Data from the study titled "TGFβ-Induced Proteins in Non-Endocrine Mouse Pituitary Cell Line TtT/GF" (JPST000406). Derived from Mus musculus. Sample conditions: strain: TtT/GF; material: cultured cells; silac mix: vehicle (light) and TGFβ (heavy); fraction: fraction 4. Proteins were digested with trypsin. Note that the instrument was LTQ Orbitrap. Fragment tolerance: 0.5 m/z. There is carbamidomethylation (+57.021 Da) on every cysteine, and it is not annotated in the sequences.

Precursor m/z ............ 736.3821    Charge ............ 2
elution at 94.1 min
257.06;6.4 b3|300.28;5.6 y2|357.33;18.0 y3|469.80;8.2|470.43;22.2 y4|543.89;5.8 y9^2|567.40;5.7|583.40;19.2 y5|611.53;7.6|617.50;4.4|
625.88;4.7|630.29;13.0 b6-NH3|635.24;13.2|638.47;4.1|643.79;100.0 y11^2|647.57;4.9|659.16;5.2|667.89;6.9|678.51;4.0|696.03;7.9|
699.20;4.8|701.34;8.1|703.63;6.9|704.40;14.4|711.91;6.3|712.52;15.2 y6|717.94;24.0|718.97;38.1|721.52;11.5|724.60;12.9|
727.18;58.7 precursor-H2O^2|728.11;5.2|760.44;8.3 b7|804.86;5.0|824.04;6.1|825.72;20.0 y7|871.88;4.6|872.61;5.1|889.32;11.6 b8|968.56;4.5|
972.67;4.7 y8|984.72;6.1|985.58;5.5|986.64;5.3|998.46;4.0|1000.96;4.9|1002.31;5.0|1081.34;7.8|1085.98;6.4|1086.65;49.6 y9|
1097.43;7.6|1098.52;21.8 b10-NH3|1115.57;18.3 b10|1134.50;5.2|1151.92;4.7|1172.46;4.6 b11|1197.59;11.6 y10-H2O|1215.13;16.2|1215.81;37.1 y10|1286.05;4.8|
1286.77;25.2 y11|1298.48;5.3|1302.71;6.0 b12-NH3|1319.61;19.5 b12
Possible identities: {"NAAENM(ox)LEILGFK(+6)": "99%"}
Calculated monoisotopic mass: 1470.7484 Da
Explained intensity: 61%
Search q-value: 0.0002
Organism: Mus musculus
Order not fixed by the main ion series: N1-A2